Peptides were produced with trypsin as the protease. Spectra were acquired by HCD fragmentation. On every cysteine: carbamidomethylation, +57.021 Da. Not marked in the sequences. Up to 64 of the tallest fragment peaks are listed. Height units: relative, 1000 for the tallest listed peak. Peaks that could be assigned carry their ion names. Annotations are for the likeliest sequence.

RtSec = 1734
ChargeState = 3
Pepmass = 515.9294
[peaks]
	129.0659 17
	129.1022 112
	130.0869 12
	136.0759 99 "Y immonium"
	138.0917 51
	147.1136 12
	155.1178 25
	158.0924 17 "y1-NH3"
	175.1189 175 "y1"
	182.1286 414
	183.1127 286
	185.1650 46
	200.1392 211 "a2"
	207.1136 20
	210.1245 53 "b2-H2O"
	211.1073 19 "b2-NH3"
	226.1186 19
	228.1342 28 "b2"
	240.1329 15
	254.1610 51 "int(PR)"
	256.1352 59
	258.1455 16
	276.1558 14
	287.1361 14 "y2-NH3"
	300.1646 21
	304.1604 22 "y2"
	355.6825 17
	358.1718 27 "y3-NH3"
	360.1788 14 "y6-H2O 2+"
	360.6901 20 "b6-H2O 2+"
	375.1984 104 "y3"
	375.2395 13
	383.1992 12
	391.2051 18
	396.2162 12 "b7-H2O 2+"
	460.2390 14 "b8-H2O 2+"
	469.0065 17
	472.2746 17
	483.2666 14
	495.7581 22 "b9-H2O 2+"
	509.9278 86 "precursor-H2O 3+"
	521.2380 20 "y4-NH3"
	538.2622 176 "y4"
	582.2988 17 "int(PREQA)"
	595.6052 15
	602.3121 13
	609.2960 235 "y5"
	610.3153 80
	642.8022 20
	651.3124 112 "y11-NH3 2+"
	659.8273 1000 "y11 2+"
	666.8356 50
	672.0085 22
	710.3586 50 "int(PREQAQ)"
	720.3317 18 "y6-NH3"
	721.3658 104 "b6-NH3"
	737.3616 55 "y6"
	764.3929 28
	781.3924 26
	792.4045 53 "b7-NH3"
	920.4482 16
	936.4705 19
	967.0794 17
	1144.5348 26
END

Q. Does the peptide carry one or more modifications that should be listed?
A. No modifications to list.

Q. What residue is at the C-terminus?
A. Residue: arginine (R).

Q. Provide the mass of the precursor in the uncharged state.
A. 1544.766 Da. Working: subtract the proton mass 1.00728 from the m/z, then multiply by 3.

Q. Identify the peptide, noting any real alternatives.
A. QVPREQAQAYAER (prob. 0.99)

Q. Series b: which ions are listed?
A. b2.

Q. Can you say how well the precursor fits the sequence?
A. m/z calculated: 515.9305. Resulting error: -2.1 ppm.